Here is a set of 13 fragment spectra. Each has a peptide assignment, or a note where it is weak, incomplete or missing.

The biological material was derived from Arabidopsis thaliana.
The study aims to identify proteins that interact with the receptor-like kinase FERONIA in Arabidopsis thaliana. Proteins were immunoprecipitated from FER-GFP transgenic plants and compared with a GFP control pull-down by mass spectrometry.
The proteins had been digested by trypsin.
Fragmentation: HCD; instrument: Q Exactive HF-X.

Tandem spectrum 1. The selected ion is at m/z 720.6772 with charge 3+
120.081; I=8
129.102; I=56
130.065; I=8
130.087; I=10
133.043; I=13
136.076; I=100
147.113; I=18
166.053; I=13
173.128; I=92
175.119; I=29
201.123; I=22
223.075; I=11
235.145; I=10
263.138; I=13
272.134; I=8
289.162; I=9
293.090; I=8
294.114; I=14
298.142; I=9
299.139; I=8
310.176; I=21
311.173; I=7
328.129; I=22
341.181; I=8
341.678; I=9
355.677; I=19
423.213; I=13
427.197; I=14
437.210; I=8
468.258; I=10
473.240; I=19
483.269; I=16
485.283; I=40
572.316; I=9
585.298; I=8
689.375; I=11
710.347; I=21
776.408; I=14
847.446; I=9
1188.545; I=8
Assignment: SIKEDHYVSDEGEVVYYK (confidence 0.90)
Modifications: none
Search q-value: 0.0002
Ions assigned:
120.081; I=8 [?]
129.102; I=56 [y1-18]
130.065; I=8 [?]
130.087; I=10 [y1-17]
133.043; I=13 [?]
136.076; I=100 [immonium Y]
147.113; I=18 [y1]
166.053; I=13 [?]
173.128; I=92 [a2]
175.119; I=29 [?]
201.123; I=22 [b2]
223.075; I=11 [?]
235.145; I=10 [internal YV-28]
263.138; I=13 [internal YV]
272.134; I=8 [?]
289.162; I=9 [?]
293.090; I=8 [?]
294.114; I=14 [?]
298.142; I=9 [?]
299.139; I=8 [?]
310.176; I=21 [y2]
311.173; I=7 [?]
328.129; I=22 [?]
341.181; I=8 [?]
341.678; I=9 [?]
355.677; I=19 [b6^2]
423.213; I=13 [?]
427.197; I=14 [?]
437.210; I=8 [b7^2]
468.258; I=10 [?]
473.240; I=19 [y3]
483.269; I=16 [?]
485.283; I=40 [?]
572.316; I=9 [?]
585.298; I=8 [?]
689.375; I=11 [?]
710.347; I=21 [b6]
776.408; I=14 [?]
847.446; I=9 [?]
1188.545; I=8 [y10]

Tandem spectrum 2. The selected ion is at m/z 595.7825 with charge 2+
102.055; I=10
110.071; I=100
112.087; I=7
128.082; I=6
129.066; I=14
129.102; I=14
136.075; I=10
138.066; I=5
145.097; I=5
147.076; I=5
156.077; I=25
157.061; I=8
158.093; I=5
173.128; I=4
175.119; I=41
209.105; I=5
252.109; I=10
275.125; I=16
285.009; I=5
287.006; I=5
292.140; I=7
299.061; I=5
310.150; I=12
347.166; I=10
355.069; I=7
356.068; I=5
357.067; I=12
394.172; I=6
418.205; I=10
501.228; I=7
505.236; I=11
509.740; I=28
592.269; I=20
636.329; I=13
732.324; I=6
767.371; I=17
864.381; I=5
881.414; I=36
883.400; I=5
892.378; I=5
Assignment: TAHNMSSSSLR (confidence 0.99)
Modifications: none
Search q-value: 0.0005
Ions assigned:
102.055; I=10 [?]
110.071; I=100 [immonium H]
112.087; I=7 [immonium R-17]
128.082; I=6 [?]
129.066; I=14 [?]
129.102; I=14 [?]
136.075; I=10 [?]
138.066; I=5 [?]
145.097; I=5 [a2]
147.076; I=5 [?]
156.077; I=25 [?]
157.061; I=8 [?]
158.093; I=5 [y1-17]
173.128; I=4 [?]
175.119; I=41 [y1]
209.105; I=5 [internal AH]
252.109; I=10 [internal HN]
275.125; I=16 [?]
285.009; I=5 [?]
287.006; I=5 [?]
292.140; I=7 [b3-18]
299.061; I=5 [?]
310.150; I=12 [b3]
347.166; I=10 [?]
355.069; I=7 [?]
356.068; I=5 [?]
357.067; I=12 [?]
394.172; I=6 [?]
418.205; I=10 [?]
501.228; I=7 [y9-17^2]
505.236; I=11 [?]
509.740; I=28 [y9^2]
592.269; I=20 [?]
636.329; I=13 [y6]
732.324; I=6 [?]
767.371; I=17 [y7]
864.381; I=5 [y8-17]
881.414; I=36 [y8]
883.400; I=5 [?]
892.378; I=5 [?]

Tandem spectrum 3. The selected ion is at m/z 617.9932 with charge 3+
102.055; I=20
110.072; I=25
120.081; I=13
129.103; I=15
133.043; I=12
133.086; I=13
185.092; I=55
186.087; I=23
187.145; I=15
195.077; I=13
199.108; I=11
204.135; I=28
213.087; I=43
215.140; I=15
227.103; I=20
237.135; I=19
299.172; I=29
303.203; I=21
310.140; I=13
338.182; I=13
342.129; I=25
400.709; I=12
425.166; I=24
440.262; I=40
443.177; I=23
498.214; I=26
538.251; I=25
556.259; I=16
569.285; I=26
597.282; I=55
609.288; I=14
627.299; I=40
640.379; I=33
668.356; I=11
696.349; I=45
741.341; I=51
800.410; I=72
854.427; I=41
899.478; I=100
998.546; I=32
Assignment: DPETLANLVVC(+57.02)SLHVGK (confidence 0.80); PDETLANLVVC(+57.02)SLHVGK (confidence 0.20)
These differ by one swap of neighbours.
Ions assigned, taking the likeliest candidate:
102.055; I=20 [immonium E]
110.072; I=25 [immonium H]
120.081; I=13 [?]
129.103; I=15 [y1-18]
133.043; I=12 [immonium C(cam)]
133.086; I=13 [?]
185.092; I=55 [a2]
186.087; I=23 [internal AN]
187.145; I=15 [internal TL-28]
195.077; I=13 [b2-18]
199.108; I=11 [internal PE-28]
204.135; I=28 [y2]
213.087; I=43 [b2]
215.140; I=15 [internal TL]
227.103; I=20 [internal PE]
237.135; I=19 [internal HV]
299.172; I=29 [internal LAN]
303.203; I=21 [y3]
310.140; I=13 [?]
338.182; I=13 [internal SLH]
342.129; I=25 [b3]
400.709; I=12 [y7^2]
425.166; I=24 [b4-18]
440.262; I=40 [y4]
443.177; I=23 [b4]
498.214; I=26 [internal C(+57.02)SLH]
538.251; I=25 [b5-18]
556.259; I=16 [b5]
569.285; I=26 [?]
597.282; I=55 [?]
609.288; I=14 [b6-18]
627.299; I=40 [b6]
640.379; I=33 [y6]
668.356; I=11 [?]
696.349; I=45 [?]
741.341; I=51 [b7]
800.410; I=72 [y7]
854.427; I=41 [b8]
899.478; I=100 [y8]
998.546; I=32 [y9]

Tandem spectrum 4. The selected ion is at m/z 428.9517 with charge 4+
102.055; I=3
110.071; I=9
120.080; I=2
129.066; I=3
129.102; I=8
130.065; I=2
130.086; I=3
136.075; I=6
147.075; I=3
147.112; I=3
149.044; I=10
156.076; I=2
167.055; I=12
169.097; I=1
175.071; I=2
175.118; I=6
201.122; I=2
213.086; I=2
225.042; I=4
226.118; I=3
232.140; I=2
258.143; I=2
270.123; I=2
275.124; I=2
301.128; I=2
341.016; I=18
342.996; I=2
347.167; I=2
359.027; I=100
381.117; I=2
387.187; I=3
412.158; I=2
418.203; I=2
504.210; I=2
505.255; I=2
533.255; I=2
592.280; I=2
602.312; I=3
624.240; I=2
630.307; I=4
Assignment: NYHPDVNKDPGAEEK (confidence 0.60)
Ions assigned:
102.055; I=3 [immonium E]
110.071; I=9 [immonium H]
120.080; I=2 [?]
129.066; I=3 [?]
129.102; I=8 [y1-18]
130.065; I=2 [?]
130.086; I=3 [y1-17]
136.075; I=6 [immonium Y]
147.075; I=3 [?]
147.112; I=3 [y1]
149.044; I=10 [?]
156.076; I=2 [?]
167.055; I=12 [?]
169.097; I=1 [?]
175.071; I=2 [?]
175.118; I=6 [?]
201.122; I=2 [?]
213.086; I=2 [?]
225.042; I=4 [?]
226.118; I=3 [?]
232.140; I=2 [?]
258.143; I=2 [y2-18]
270.123; I=2 [?]
275.124; I=2 [?]
301.128; I=2 [?]
341.016; I=18 [?]
342.996; I=2 [?]
347.167; I=2 [?]
359.027; I=100 [?]
381.117; I=2 [?]
387.187; I=3 [y3-18]
412.158; I=2 [?]
418.203; I=2 [?]
504.210; I=2 [?]
505.255; I=2 [?]
533.255; I=2 [y5]
592.280; I=2 [y11-18^2]
602.312; I=3 [?]
624.240; I=2 [?]
630.307; I=4 [y6]

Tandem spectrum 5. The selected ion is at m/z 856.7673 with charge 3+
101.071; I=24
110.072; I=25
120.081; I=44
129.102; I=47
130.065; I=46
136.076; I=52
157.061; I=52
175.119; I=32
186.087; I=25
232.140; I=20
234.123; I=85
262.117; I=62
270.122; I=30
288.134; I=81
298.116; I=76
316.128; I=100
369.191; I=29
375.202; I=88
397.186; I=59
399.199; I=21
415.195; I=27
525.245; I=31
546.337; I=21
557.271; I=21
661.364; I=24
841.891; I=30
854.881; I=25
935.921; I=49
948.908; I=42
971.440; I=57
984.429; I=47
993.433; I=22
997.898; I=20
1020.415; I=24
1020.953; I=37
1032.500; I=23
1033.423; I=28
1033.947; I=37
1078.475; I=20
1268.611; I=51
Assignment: NFLIQQYAGHKPSVDAIESAHDK (confidence 0.60)
Ions assigned:
101.071; I=24 [immonium Q]
110.072; I=25 [immonium H]
120.081; I=44 [immonium F]
129.102; I=47 [y1-18]
130.065; I=46 [?]
136.076; I=52 [immonium Y]
157.061; I=52 [?]
175.119; I=32 [?]
186.087; I=25 [?]
232.140; I=20 [?]
234.123; I=85 [a2]
262.117; I=62 [b2]
270.122; I=30 [?]
288.134; I=81 [?]
298.116; I=76 [?]
316.128; I=100 [?]
369.191; I=29 [?]
375.202; I=88 [b3]
397.186; I=59 [?]
399.199; I=21 [y3]
415.195; I=27 [?]
525.245; I=31 [?]
546.337; I=21 [?]
557.271; I=21 [y5]
661.364; I=24 [?]
841.891; I=30 [?]
854.881; I=25 [?]
935.921; I=49 [?]
948.908; I=42 [?]
971.440; I=57 [?]
984.429; I=47 [?]
993.433; I=22 [?]
997.898; I=20 [?]
1020.415; I=24 [?]
1020.953; I=37 [?]
1032.500; I=23 [y19-17^2]
1033.423; I=28 [?]
1033.947; I=37 [?]
1078.475; I=20 [?]
1268.611; I=51 [y12]

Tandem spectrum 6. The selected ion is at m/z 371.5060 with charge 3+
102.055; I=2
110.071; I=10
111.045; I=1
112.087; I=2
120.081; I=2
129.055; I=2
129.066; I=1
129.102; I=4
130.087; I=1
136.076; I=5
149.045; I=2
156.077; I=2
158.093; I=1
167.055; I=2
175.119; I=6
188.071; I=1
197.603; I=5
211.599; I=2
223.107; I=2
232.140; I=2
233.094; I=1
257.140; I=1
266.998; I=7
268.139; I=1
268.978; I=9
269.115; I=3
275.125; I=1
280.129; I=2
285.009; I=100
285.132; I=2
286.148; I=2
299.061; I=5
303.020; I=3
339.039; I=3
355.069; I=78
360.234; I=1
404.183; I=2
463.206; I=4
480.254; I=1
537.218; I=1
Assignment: HFHDLC(+57.02)QR (confidence 0.90)
Modifications: carbamidomethylation on C6
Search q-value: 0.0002
Ions assigned:
102.055; I=2 [?]
110.071; I=10 [immonium H]
111.045; I=1 [?]
112.087; I=2 [immonium R-17]
120.081; I=2 [immonium F]
129.055; I=2 [?]
129.066; I=1 [?]
129.102; I=4 [?]
130.087; I=1 [?]
136.076; I=5 [?]
149.045; I=2 [?]
156.077; I=2 [?]
158.093; I=1 [y1-17]
167.055; I=2 [?]
175.119; I=6 [y1]
188.071; I=1 [?]
197.603; I=5 [?]
211.599; I=2 [b3^2]
223.107; I=2 [?]
232.140; I=2 [?]
233.094; I=1 [?]
257.140; I=1 [a2]
266.998; I=7 [?]
268.139; I=1 [?]
268.978; I=9 [?]
269.115; I=3 [b4^2]
275.125; I=1 [?]
280.129; I=2 [?]
285.009; I=100 [?]
285.132; I=2 [b2]
286.148; I=2 [y2-17]
299.061; I=5 [?]
303.020; I=3 [?]
339.039; I=3 [?]
355.069; I=78 [?]
360.234; I=1 [?]
404.183; I=2 [b3-18]
463.206; I=4 [y3]
480.254; I=1 [?]
537.218; I=1 [b4]

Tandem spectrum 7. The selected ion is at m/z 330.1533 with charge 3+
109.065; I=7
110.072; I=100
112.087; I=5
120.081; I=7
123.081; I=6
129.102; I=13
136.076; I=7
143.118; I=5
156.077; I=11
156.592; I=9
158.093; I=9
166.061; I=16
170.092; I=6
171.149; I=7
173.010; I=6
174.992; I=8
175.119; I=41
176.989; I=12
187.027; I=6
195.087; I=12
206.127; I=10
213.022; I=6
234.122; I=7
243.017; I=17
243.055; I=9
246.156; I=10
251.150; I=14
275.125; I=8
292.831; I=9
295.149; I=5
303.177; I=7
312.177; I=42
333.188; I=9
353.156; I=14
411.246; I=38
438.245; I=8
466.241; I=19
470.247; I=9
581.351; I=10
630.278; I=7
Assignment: LNMC(+57.02)HGTR (confidence 0.98)
Modifications: carbamidomethylation on C4
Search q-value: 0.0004
Ions assigned:
109.065; I=7 [?]
110.072; I=100 [immonium H]
112.087; I=5 [immonium R-17]
120.081; I=7 [?]
123.081; I=6 [?]
129.102; I=13 [?]
136.076; I=7 [?]
143.118; I=5 [?]
156.077; I=11 [?]
156.592; I=9 [?]
158.093; I=9 [y1-17]
166.061; I=16 [?]
170.092; I=6 [?]
171.149; I=7 [?]
173.010; I=6 [?]
174.992; I=8 [?]
175.119; I=41 [y1]
176.989; I=12 [?]
187.027; I=6 [?]
195.087; I=12 [?]
206.127; I=10 [?]
213.022; I=6 [?]
234.122; I=7 [?]
243.017; I=17 [?]
243.055; I=9 [?]
246.156; I=10 [?]
251.150; I=14 [?]
275.125; I=8 [?]
292.831; I=9 [?]
295.149; I=5 [?]
303.177; I=7 [?]
312.177; I=42 [?]
333.188; I=9 [y3]
353.156; I=14 [?]
411.246; I=38 [?]
438.245; I=8 [?]
466.241; I=19 [?]
470.247; I=9 [y4]
581.351; I=10 [?]
630.278; I=7 [y5]

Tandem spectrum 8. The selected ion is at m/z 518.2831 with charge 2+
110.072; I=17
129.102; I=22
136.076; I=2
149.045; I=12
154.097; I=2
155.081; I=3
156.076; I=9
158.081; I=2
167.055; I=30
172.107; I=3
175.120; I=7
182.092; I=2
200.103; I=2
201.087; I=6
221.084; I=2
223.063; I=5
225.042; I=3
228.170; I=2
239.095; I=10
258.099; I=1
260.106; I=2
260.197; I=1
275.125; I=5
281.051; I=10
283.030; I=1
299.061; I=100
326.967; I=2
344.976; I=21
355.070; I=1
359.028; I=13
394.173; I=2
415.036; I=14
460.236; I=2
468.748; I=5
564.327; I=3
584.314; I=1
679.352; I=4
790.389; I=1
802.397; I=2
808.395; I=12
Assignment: VKEDFNKR (confidence 0.90)
Modifications: none
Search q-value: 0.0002
Ions assigned:
110.072; I=17 [?]
129.102; I=22 [?]
136.076; I=2 [?]
149.045; I=12 [?]
154.097; I=2 [?]
155.081; I=3 [?]
156.076; I=9 [?]
158.081; I=2 [?]
167.055; I=30 [?]
172.107; I=3 [?]
175.120; I=7 [y1]
182.092; I=2 [?]
200.103; I=2 [?]
201.087; I=6 [?]
221.084; I=2 [?]
223.063; I=5 [?]
225.042; I=3 [?]
228.170; I=2 [b2]
239.095; I=10 [?]
258.099; I=1 [?]
260.106; I=2 [?]
260.197; I=1 [?]
275.125; I=5 [?]
281.051; I=10 [?]
283.030; I=1 [?]
299.061; I=100 [?]
326.967; I=2 [?]
344.976; I=21 [?]
355.070; I=1 [?]
359.028; I=13 [?]
394.173; I=2 [?]
415.036; I=14 [?]
460.236; I=2 [y7-17^2]
468.748; I=5 [y7^2]
564.327; I=3 [y4]
584.314; I=1 [?]
679.352; I=4 [y5]
790.389; I=1 [y6-18]
802.397; I=2 [?]
808.395; I=12 [y6]

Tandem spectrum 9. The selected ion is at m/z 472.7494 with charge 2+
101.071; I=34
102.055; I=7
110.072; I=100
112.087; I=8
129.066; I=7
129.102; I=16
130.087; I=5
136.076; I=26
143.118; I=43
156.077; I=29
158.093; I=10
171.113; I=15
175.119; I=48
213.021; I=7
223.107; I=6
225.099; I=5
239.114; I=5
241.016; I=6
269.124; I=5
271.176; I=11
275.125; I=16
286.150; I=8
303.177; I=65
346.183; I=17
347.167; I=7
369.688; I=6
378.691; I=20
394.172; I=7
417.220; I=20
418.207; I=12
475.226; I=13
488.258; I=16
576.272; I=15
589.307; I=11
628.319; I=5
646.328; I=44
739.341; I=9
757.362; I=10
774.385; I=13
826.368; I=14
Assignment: GLQGTAAGNR (confidence 0.99)
Modifications: none
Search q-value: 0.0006
Ions assigned:
101.071; I=34 [immonium Q]
102.055; I=7 [?]
110.072; I=100 [?]
112.087; I=8 [immonium R-17]
129.066; I=7 [internal AG]
129.102; I=16 [?]
130.087; I=5 [?]
136.076; I=26 [?]
143.118; I=43 [a2]
156.077; I=29 [?]
158.093; I=10 [y1-17]
171.113; I=15 [b2]
175.119; I=48 [y1]
213.021; I=7 [?]
223.107; I=6 [?]
225.099; I=5 [?]
239.114; I=5 [?]
241.016; I=6 [?]
269.124; I=5 [?]
271.176; I=11 [a3]
275.125; I=16 [?]
286.150; I=8 [y6-18^2]
303.177; I=65 [?]
346.183; I=17 [y3]
347.167; I=7 [?]
369.688; I=6 [?]
378.691; I=20 [y8-18^2]
394.172; I=7 [?]
417.220; I=20 [y4]
418.207; I=12 [?]
475.226; I=13 [?]
488.258; I=16 [y5]
576.272; I=15 [?]
589.307; I=11 [y6]
628.319; I=5 [y7-18]
646.328; I=44 [y7]
739.341; I=9 [?]
757.362; I=10 [y8-17]
774.385; I=13 [y8]
826.368; I=14 [?]

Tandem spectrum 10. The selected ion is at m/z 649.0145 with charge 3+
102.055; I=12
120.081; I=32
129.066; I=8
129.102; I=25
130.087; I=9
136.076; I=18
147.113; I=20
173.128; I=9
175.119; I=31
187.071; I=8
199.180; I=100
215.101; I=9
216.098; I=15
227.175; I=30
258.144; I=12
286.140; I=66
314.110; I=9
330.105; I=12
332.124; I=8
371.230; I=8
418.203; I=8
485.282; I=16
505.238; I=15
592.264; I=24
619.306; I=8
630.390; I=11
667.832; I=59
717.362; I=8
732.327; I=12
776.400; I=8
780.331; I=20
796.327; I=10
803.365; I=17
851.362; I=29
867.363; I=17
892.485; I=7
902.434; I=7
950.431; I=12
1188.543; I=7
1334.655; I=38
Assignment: IIADVVPSEEFDKNAGIK (confidence 0.90)
Modifications: none
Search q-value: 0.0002
Ions assigned:
102.055; I=12 [immonium E]
120.081; I=32 [immonium F]
129.066; I=8 [internal AG]
129.102; I=25 [y1-18]
130.087; I=9 [y1-17]
136.076; I=18 [?]
147.113; I=20 [y1]
173.128; I=9 [?]
175.119; I=31 [?]
187.071; I=8 [internal AD]
199.180; I=100 [a2]
215.101; I=9 [internal DV]
216.098; I=15 [?]
227.175; I=30 [b2]
258.144; I=12 [?]
286.140; I=66 [internal ADV]
314.110; I=9 [?]
330.105; I=12 [?]
332.124; I=8 [?]
371.230; I=8 [y4-17]
418.203; I=8 [?]
485.282; I=16 [?]
505.238; I=15 [internal FDKN]
592.264; I=24 [?]
619.306; I=8 [y11^2]
630.390; I=11 [y6]
667.832; I=59 [y12^2]
717.362; I=8 [y13^2]
732.327; I=12 [?]
776.400; I=8 [?]
780.331; I=20 [?]
796.327; I=10 [?]
803.365; I=17 [?]
851.362; I=29 [?]
867.363; I=17 [?]
892.485; I=7 [y8]
902.434; I=7 [?]
950.431; I=12 [?]
1188.543; I=7 [?]
1334.655; I=38 [y12]

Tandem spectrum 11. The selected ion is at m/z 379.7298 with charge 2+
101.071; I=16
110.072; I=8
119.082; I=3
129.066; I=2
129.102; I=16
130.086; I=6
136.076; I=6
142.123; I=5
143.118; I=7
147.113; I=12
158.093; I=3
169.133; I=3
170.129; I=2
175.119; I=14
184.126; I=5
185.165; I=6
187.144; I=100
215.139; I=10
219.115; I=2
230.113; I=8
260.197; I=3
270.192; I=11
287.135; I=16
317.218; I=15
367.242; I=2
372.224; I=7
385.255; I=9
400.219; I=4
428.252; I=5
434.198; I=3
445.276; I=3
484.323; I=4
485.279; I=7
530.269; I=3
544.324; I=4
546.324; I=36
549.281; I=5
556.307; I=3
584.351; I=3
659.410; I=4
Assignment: TILQGAR (confidence 0.45)
Ions assigned:
101.071; I=16 [immonium Q]
110.072; I=8 [?]
119.082; I=3 [?]
129.066; I=2 [?]
129.102; I=16 [?]
130.086; I=6 [?]
136.076; I=6 [?]
142.123; I=5 [?]
143.118; I=7 [?]
147.113; I=12 [?]
158.093; I=3 [y1-17]
169.133; I=3 [?]
170.129; I=2 [?]
175.119; I=14 [y1]
184.126; I=5 [?]
185.165; I=6 [?]
187.144; I=100 [a2]
215.139; I=10 [b2]
219.115; I=2 [?]
230.113; I=8 [?]
260.197; I=3 [?]
270.192; I=11 [?]
287.135; I=16 [?]
317.218; I=15 [?]
367.242; I=2 [?]
372.224; I=7 [?]
385.255; I=9 [?]
400.219; I=4 [?]
428.252; I=5 [?]
434.198; I=3 [?]
445.276; I=3 [?]
484.323; I=4 [?]
485.279; I=7 [?]
530.269; I=3 [?]
544.324; I=4 [y5]
546.324; I=36 [?]
549.281; I=5 [?]
556.307; I=3 [?]
584.351; I=3 [b6]
659.410; I=4 [?]

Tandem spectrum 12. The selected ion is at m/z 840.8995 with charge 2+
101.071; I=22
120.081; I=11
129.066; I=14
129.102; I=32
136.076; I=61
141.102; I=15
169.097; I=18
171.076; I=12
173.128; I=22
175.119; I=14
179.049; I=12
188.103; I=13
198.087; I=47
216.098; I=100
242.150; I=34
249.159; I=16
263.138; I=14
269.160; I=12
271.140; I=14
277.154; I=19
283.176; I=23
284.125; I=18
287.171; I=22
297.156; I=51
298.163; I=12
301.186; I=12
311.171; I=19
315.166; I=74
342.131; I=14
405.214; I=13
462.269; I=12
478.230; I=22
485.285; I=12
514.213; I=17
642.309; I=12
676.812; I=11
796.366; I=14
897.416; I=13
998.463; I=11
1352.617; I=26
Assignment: GASIPADATTGC(+57.02)LDGFK (confidence 0.90)
Modifications: carbamidomethylation on C12
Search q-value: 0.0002
Ions assigned:
101.071; I=22 [a2]
120.081; I=11 [immonium F]
129.066; I=14 [b2]
129.102; I=32 [y1-18]
136.076; I=61 [?]
141.102; I=15 [?]
169.097; I=18 [?]
171.076; I=12 [?]
173.128; I=22 [?]
175.119; I=14 [?]
179.049; I=12 [?]
188.103; I=13 [a3]
198.087; I=47 [b3-18]
216.098; I=100 [b3]
242.150; I=34 [?]
249.159; I=16 [?]
263.138; I=14 [?]
269.160; I=12 [?]
271.140; I=14 [?]
277.154; I=19 [y2-17]
283.176; I=23 [?]
284.125; I=18 [internal PAD]
287.171; I=22 [?]
297.156; I=51 [?]
298.163; I=12 [?]
301.186; I=12 [?]
311.171; I=19 [b4-18]
315.166; I=74 [?]
342.131; I=14 [?]
405.214; I=13 [?]
462.269; I=12 [?]
478.230; I=22 [?]
485.285; I=12 [?]
514.213; I=17 [?]
642.309; I=12 [?]
676.812; I=11 [y13^2]
796.366; I=14 [y7]
897.416; I=13 [y8]
998.463; I=11 [y9]
1352.617; I=26 [y13]

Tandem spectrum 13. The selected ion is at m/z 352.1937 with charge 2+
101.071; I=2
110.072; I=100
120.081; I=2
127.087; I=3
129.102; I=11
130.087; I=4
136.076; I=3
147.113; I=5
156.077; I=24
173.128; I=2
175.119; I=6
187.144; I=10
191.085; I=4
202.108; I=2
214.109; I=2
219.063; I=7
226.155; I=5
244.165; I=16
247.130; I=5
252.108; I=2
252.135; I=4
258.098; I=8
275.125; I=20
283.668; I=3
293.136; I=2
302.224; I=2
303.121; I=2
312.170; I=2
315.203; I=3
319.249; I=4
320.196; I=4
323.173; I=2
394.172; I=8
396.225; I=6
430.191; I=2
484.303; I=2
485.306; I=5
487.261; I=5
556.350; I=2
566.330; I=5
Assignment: M(+15.99)AGLAPK (confidence 0.90)
Modifications: oxidation on M1
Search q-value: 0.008
Ions assigned:
101.071; I=2 [?]
110.072; I=100 [?]
120.081; I=2 [?]
127.087; I=3 [?]
129.102; I=11 [y1-18]
130.087; I=4 [y1-17]
136.076; I=3 [?]
147.113; I=5 [y1]
156.077; I=24 [?]
173.128; I=2 [?]
175.119; I=6 [?]
187.144; I=10 [?]
191.085; I=4 [a2]
202.108; I=2 [?]
214.109; I=2 [?]
219.063; I=7 [?]
226.155; I=5 [y2-18]
244.165; I=16 [y2]
247.130; I=5 [?]
252.108; I=2 [?]
252.135; I=4 [?]
258.098; I=8 [?]
275.125; I=20 [?]
283.668; I=3 [?]
293.136; I=2 [?]
302.224; I=2 [?]
303.121; I=2 [?]
312.170; I=2 [?]
315.203; I=3 [y3]
319.249; I=4 [?]
320.196; I=4 [precursor-64^2]
323.173; I=2 [?]
394.172; I=8 [?]
396.225; I=6 [b5-64]
430.191; I=2 [?]
484.303; I=2 [?]
485.306; I=5 [y5]
487.261; I=5 [?]
556.350; I=2 [y6]
566.330; I=5 [?]